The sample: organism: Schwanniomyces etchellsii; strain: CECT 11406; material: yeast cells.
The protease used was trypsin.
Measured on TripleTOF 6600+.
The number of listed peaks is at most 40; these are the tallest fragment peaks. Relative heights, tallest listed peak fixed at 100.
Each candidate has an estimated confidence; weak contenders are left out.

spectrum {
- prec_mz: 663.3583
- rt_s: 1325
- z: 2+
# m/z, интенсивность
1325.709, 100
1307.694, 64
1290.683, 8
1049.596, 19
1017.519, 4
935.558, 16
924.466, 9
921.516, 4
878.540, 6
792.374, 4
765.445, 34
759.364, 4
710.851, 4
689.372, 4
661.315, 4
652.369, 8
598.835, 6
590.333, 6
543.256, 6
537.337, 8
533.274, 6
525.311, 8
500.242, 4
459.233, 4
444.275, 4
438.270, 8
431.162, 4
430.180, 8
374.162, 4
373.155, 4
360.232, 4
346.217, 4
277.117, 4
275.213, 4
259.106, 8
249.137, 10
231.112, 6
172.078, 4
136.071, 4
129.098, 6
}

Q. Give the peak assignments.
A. 275.213: y2 +KK, 438.270: y3 +Y, 537.337: y4 +V, 652.369: y5 +D, 765.445: y6 +L, 878.540: y7 +L, 935.558: y8 +G, 1049.596: y9 +N, 525.311: y9++, 598.835: y10++ +F, 277.117: b2 +EF, 590.333: y10-NH3++, 259.106: b2-H2O, 373.155: b3-H2O, 430.180: b4-H2O, 431.162: b4-NH3, 543.256: b5-H2O, 1325.709: parent

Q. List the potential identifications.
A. EFNGLLDVYKK (confident, 99%)

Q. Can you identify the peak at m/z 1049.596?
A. For m/z 1049.596, the assignment is y9: the last 9 residues (NGLLDVYKK), charge 1+.

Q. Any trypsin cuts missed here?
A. The enzyme failed to cut after K10, giving a count of 1.

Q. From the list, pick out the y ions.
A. y2, y3, y4, y5, y6, y7, y8, y9 and y10.

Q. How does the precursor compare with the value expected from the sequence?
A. A theoretical m/z of 663.3586 puts the error at -0.5 ppm.